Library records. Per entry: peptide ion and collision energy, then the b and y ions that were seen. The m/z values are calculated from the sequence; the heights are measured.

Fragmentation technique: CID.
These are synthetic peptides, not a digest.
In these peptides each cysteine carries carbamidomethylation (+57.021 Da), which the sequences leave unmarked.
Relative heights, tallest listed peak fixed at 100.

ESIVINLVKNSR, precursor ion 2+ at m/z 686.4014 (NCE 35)
217.082 2 "b2+"
262.151 4 "y2+"
330.166 13 "b3+"
358.724 1 "y6++"
376.194 21 "y3+"
415.746 7 "y7++"
429.234 14 "b4+"
472.288 18 "y8++"
504.289 44 "y4+"
521.822 38 "y9++"
542.318 4 "b5+"
578.364 24 "y10++"
603.357 44 "y5+"
621.880 22 "y11++"
656.361 5 "b6+"
716.441 28 "y6+"
769.445 6 "b7+"
830.484 100 "y7+"
868.514 3 "b8+"
943.568 81 "y8+"
1042.637 24 "y9+"
1110.652 2 "b10+"
1155.721 2 "y10+"
1197.684 2 "b11+"

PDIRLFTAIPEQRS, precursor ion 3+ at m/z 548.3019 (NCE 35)
308.656 44 "y5++"
365.198 4 "y6++"
371.716 1 "b6++"
390.210 6 "y3+"
422.240 4 "b7++"
457.758 44 "b8++"
514.300 72 "b9++"
519.252 6 "y4+"
562.827 2 "b10++"
616.305 100 "y5+"
627.348 1 "b11++"
729.389 2 "y6+"
742.425 2 "b6+"
843.472 1 "b7+"
914.509 28 "b8+"
1027.594 19 "b9+"

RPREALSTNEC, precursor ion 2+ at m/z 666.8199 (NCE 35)
254.161 23 "b2+"
308.091 2 "y2+"
405.733 4 "b7++"
410.262 11 "b3+"
422.134 4 "y3+"
456.257 9 "b8++"
513.278 16 "b9++"
523.182 2 "y4+"
539.305 4 "b4+"
577.799 100 "b10++"
588.769 29 "y10++"
610.342 4 "b5+"
723.426 1 "b6+"
794.335 6 "y7+"
923.378 2 "y8+"
1025.549 2 "b9+"
1079.479 43 "y9+"
1154.591 1 "b10+"
1176.531 4 "y10+"

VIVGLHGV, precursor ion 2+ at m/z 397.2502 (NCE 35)
213.160 40 "b2+"
291.174 4 "y6++"
312.167 9 "y3+"
347.716 1 "y7++"
369.250 4 "b4+"
425.251 2 "y4+"
482.334 19 "b5+"
581.341 100 "y6+"
694.425 2 "y7+"

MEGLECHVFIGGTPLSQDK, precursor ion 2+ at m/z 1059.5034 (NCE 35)
390.198 2 "y3+"
477.230 14 "y4+"
560.238 3 "b5+"
590.314 2 "y5+"
687.367 51 "y6+"
699.872 2 "y13++"
720.269 2 "b6+"
779.888 4 "y14++"
788.415 7 "y7+"
821.392 4 "b15++"
844.409 7 "y15++"
845.436 15 "y8+"
857.328 20 "b7+"
900.951 5 "y16++"
902.458 100 "y9+"
928.937 13 "b17++"
929.462 52 "y17++"
956.396 65 "b8+"
986.451 7 "b18++"
1015.542 33 "y10+"
1103.465 33 "b9+"
1162.610 78 "y11+"
1216.549 75 "b10+"
1261.679 23 "y12+"
1273.570 12 "b11+"
1330.592 6 "b12+"
1398.738 13 "y13+"
1431.640 19 "b13+"
1558.768 11 "y14+"
1641.776 7 "b15+"
1687.811 2 "y15+"
1728.808 1 "b16+"
1856.867 1 "b17+"
1857.916 3 "y17+"
1971.894 1 "b18+"

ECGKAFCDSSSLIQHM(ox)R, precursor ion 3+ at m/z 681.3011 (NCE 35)
290.081 4 "b2+"
294.140 4 "y4++"
322.154 14 "y2+"
350.682 7 "y5++"
407.224 7 "y6++"
450.740 11 "y7++"
459.213 36 "y3+"
475.197 4 "b4+"
494.256 14 "y8++"
528.200 18 "b9++"
537.772 68 "y9++"
546.234 4 "b5+"
571.716 4 "b10++"
587.272 71 "y4+"
595.285 14 "y10++"
615.232 11 "b11++"
671.774 96 "b12++"
675.300 54 "y11++"
693.302 4 "b6+"
700.356 54 "y5+"
728.316 7 "b13++"
748.835 50 "y12++"
784.353 100 "y13++"
792.345 7 "b14++"
813.440 21 "y6+"
848.401 14 "y14++"
853.333 7 "b7+"
860.875 14 "b15++"
876.911 68 "y15++"
900.472 18 "y7+"
934.392 11 "b16++"
956.927 4 "y16++"
968.360 11 "b8+"
987.504 7 "y8+"
1074.536 4 "y9+"

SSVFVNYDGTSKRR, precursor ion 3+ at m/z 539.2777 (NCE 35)
175.119 3 "y1+"
274.140 5 "b3+"
352.712 11 "y6++"
410.225 3 "y7++"
421.208 5 "b4+"
491.757 6 "y8++"
520.277 3 "b5+"
548.778 20 "y9++"
598.313 48 "y10++"
671.847 100 "y11++"
721.357 68 "b13++"
764.897 2 "y13++"

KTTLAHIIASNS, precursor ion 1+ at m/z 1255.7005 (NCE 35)
491.246 3 "y5+"
515.319 5 "b5+"
652.378 38 "b6+"
741.389 32 "y7+"
765.462 100 "b7+"
812.426 11 "y8+"
878.546 78 "b8+"
925.510 5 "y9+"
949.583 57 "b9+"
1026.558 5 "y10+"
1036.615 30 "b10+"
1127.605 14 "y11+"
1150.658 27 "b11+"

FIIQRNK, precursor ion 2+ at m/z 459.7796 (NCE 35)
147.113 2 "y1+"
261.160 38 "b2+"
273.161 1 "y4++"
329.703 53 "y5++"
374.244 4 "b3+"
386.727 20 "b6++"
417.257 14 "y3+"
545.315 35 "y4+"
658.404 100 "b5+"
771.484 3 "y6+"
772.446 8 "b6+"

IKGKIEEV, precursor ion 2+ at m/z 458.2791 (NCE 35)
242.186 14 "b2+"
247.129 2 "y2+"
299.208 1 "b3+"
335.218 1 "b6++"
337.690 3 "y6++"
376.171 4 "y3+"
399.740 27 "b7++"
401.737 41 "y7++"
427.303 6 "b4+"
489.255 2 "y4+"
540.387 4 "b5+"
617.350 1 "y5+"
669.429 9 "b6+"
674.372 100 "y6+"
798.472 7 "b7+"
802.467 8 "y7+"

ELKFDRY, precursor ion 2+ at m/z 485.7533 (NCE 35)
182.081 12 "y1+"
243.134 5 "b2+"
259.652 2 "b4++"
338.182 30 "y2+"
364.690 58 "y5++"
371.229 4 "b3+"
395.216 67 "b6++"
421.232 100 "y6++"
453.209 35 "y3+"
518.297 3 "b4+"
600.278 95 "y4+"
633.324 6 "b5+"
728.373 20 "y5+"
789.425 11 "b6+"

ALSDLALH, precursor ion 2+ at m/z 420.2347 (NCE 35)
185.128 29 "b2+"
269.161 3 "y2+"
272.160 5 "b3+"
328.174 2 "y6++"
340.198 6 "y3+"
384.716 3 "y7++"
387.187 3 "b4+"
453.282 3 "y4+"
500.271 5 "b5+"
568.309 6 "y5+"
571.309 2 "b6+"
655.341 100 "y6+"